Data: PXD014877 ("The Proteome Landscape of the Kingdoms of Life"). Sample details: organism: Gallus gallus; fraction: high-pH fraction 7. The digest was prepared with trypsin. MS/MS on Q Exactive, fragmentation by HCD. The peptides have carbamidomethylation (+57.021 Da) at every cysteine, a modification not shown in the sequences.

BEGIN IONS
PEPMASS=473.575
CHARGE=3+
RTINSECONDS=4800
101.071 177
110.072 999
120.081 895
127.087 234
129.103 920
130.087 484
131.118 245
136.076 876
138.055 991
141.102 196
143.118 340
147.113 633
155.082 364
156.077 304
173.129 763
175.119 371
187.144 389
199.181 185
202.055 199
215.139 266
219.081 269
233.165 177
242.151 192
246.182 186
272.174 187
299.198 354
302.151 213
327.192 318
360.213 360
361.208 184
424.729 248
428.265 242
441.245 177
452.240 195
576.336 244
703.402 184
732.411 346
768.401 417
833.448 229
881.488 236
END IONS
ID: AM[Oxidation]ATFLGDHIQAK
ID confidence: probable, 90%
Next best: none
Mods: oxidation on M2 | Formula: C62H99N17O19S | Calculated mass: 1417.7024 Da | Share of listed intensity explained: 39% | Bond coverage: 4 of 12 | Source protein: Large ribosomal subunit protein mL46 (MRPL46, A0A8V0ZJT3) | Protein positions: 321-333 | Neutral mass: 1417.703 Da
Assigned peaks:
  147.113 y1
  768.401 y7
  881.488 y8
  441.245 y8++
  219.081 b2
  129.103 y1-H2O
  130.087 y1-NH3
  155.082 b2-CH4SO
  452.240 p-CH4SO+++
  101.071 immonium Q
  110.072 immonium H
  120.081 immonium F